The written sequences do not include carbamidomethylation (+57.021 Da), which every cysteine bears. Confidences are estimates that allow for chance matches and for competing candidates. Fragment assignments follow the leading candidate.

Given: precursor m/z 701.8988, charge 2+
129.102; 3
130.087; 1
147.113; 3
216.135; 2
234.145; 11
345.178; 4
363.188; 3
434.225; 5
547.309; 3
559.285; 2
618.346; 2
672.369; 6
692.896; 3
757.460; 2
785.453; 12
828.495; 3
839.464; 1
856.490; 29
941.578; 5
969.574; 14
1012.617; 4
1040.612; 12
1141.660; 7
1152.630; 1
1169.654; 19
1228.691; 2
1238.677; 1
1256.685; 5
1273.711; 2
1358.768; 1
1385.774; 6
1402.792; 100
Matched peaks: 129.102 y1-18, 130.087 y1-17, 147.113 y1, 216.135 y2-18, 234.145 y2, 345.178 y3-18, 363.188 y3, 434.225 y4, 547.309 y5, 559.285 b5, 618.346 y6, 672.369 b6, 692.896 precursor-18^2, 757.460 a7, 785.453 b7, 828.495 a8, 839.464 b8-17, 856.490 b8, 941.578 a9, 969.574 b9, 1012.617 a10, 1040.612 b10, 1141.660 a11, 1152.630 b11-17, 1169.654 b11, 1228.691 y12-18, 1238.677 b12-18, 1256.685 b12, 1402.792 precursor
Putative peptide: RATTELLALAESK
ID confidence: 99%
Alternative assignments: -
Mods: none | Calculated mass: 1401.7827 Da | Error: +0.2 ppm | Matched intensity: 97% | Bonds covered: 8 of 12 | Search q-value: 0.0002 | Order taken from the database: R1-E5

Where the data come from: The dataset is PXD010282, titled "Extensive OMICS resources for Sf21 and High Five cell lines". Species in the dataset: Spodoptera frugiperda and Trichoplusia ni. Sample conditions: strain: High Five; material: cells; extract: tryptic peptides, high pH reversed-phase prefractionated; method: MaxQuant Andromeda peak list, HCD FTMS. Digest: trypsin. Peaks come from MaxQuant's processed lists, in which most multiply charged fragments are given as 1+.